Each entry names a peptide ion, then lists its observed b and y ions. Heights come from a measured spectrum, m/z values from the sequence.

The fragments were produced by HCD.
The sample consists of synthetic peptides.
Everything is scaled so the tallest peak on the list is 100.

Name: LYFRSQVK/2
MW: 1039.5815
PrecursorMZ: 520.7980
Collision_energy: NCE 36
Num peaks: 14
147.113 46 y1
246.181 13 y2
277.155 18 b2
382.724 5 y6++
398.211 3 b6++
461.272 7 y4
464.256 26 y7++
580.324 10 b4
617.373 12 y5
667.356 11 b5
764.441 100 y6
795.415 74 b6
894.483 20 b7
927.505 74 y7

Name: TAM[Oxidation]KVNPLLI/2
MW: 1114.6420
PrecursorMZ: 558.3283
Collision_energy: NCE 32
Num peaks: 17
132.102 18 y1
173.092 27 b2
245.186 54 y2
320.127 7 b3
331.171 10 b6++
379.697 97 b7++
436.239 21 b8++
448.222 6 b4
455.323 5 y4
492.781 4 b9++
547.291 12 b5
661.334 100 b6
758.387 9 b7
796.529 3 y7
871.471 65 b8
943.565 5 y8
984.555 10 b9

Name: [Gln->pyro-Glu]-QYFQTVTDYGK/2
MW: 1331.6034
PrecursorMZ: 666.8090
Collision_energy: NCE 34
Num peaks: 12
147.113 30 y1
204.134 51 y2
275.103 6 b2
367.198 94 y3
422.171 22 b3
482.225 33 y4
550.230 6 b4
583.272 100 y5
651.277 11 b5
682.341 54 y6
783.388 89 y7
911.447 12 y8

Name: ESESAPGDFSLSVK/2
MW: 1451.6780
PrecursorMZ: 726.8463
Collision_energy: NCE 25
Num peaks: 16
147.113 2 y1
217.082 6 b2
333.213 3 y3
346.124 3 b3
433.157 2 b4
475.253 14 y9++
504.194 9 b5
510.772 2 y10++
533.329 2 y5
680.398 3 y6
795.425 1 y7
852.446 4 y8
949.499 100 y9
1020.536 8 y10
1107.568 9 y11
1236.611 2 y12

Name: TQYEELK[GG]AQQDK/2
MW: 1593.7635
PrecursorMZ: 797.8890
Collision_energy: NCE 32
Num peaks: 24
147.113 6 y1
230.114 100 b2
262.140 13 y2
390.198 14 y3
393.177 19 b3
472.762 1 y7++
518.257 18 y4
522.219 8 b4
537.283 1 y8++
589.294 63 y5
601.804 2 y9++
651.262 7 b5
667.323 1 b10++
683.336 11 y10++
747.365 2 y11++
764.346 4 b6
831.432 48 y6
944.516 35 y7
1006.484 4 b7
1073.559 39 y8
1077.521 3 b8
1202.601 40 y9
1205.580 1 b9
1365.664 66 y10